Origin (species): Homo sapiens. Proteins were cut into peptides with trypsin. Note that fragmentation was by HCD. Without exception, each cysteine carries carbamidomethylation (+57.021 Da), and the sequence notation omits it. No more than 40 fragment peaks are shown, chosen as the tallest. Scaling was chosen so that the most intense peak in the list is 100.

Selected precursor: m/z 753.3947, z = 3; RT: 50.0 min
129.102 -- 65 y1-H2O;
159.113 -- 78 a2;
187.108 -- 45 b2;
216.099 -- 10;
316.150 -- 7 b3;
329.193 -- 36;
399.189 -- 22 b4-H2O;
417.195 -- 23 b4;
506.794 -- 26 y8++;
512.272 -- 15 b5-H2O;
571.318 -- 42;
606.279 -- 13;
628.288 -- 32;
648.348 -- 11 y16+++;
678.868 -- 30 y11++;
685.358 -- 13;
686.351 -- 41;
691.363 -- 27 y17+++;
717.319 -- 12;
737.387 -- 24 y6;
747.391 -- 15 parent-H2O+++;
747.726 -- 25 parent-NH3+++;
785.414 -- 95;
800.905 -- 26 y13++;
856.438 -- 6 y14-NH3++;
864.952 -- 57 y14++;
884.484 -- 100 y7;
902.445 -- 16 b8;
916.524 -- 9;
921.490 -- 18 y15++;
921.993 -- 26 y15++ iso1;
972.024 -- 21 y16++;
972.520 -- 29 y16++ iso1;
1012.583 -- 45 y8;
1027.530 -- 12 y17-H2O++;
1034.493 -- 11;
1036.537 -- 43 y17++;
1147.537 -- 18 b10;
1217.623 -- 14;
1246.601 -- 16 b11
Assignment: SVETIKEDMNVKFFNSNKK (90%)
Mods: none; Formula: C99H160N26O32S; Monoisotopic mass: 2257.1413 Da; Precursor error: +9.3 ppm; Share of listed intensity explained: 72%; Precursor neutral mass: 2257.162 Da; Order not shown by the fragments: S1-V2, E7-D8, M9-N10, F14-K19